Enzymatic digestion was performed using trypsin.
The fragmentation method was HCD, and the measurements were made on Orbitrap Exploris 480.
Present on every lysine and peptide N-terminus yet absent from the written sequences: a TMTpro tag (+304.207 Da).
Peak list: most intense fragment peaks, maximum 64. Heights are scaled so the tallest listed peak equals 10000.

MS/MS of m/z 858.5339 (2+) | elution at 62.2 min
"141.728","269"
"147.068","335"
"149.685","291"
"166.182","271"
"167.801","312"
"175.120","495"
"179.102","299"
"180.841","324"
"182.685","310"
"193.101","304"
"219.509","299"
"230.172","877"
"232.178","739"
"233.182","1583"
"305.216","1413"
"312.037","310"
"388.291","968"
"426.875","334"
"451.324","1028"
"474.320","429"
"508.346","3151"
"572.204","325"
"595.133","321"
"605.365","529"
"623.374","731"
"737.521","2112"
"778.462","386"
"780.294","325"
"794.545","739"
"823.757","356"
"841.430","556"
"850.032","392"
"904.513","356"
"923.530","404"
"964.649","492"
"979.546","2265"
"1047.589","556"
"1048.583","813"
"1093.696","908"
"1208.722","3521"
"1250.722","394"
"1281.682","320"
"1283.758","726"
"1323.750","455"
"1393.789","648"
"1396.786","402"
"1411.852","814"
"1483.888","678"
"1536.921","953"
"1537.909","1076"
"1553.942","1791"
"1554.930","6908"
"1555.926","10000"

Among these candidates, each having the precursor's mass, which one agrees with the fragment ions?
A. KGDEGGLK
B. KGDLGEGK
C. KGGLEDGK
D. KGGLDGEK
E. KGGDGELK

Answer: C
b and y ion matches: 4 for A, 6 for B, 9 for C, 5 for D and 4 for E.

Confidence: high, 98%
Peak annotations:
  305.216 whole tag
  451.324 y(1)
  474.320 b(4)-NH3++
  508.346 y(2)
  605.365 y(3)-H2O
  623.374 y(3)
  737.521 b(1)
  794.545 b(2)
  904.513 y(6)-H2O
  964.649 b(4)
  979.546 y(7)
  1093.696 b(5)
  1208.722 b(6)